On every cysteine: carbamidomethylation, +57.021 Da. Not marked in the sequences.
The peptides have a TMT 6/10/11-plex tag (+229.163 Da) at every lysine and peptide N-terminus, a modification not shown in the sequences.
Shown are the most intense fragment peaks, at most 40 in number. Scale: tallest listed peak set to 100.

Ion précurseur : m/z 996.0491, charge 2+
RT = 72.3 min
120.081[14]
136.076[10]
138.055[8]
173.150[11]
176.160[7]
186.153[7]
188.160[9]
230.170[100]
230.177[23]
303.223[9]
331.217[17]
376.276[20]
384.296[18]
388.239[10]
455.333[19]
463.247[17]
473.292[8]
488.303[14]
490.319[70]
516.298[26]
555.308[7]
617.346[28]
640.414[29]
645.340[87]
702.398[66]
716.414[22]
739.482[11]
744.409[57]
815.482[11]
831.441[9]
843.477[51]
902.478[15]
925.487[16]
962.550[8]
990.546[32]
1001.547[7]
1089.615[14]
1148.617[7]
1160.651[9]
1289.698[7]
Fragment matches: 376.276 is y1, 490.319 is y2, 702.398 is y4, 831.441 is y5, 902.478 is y6, 1001.547 is y7, 1148.617 is y8, 331.217 is b1, 388.239 is b2, 516.298 is b3, 645.340 is b4, 744.409 is b5, 843.477 is b6, 990.546 is b7, 1089.615 is b8, 1160.651 is b9, 1289.698 is b10, 473.292 is y2-NH3, 303.223 is a1, 488.303 is a3, 617.346 is a4, 716.414 is a5, 815.482 is a6, 962.550 is a7, 120.081 is immonium F, 230.170 is whole tag
Assignment: TGQEVVFVAEPDNK
Certainty: 99%
Mods: only the fixed ones; Calculated monoisotopic mass: 1990.0777 Da; Precursor mass error: +3.0 ppm; Matched intensity: 79%; Bond coverage: 12 of 13; Protein: Dolichyl-diphosphooligosaccharide--protein glycosyltransferase subunit 2 (RPN2, P04844); Position in protein: 443-456; Protein's organism: Homo sapiens; Residues the ladder does not order: P11-D12

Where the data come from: The specimen is from Homo sapiens. The sample: run type: fraction series; material: cells; fraction: 3. Proteolysis: trypsin. Fragmentation by HCD; spectra measured on Q Exactive HF.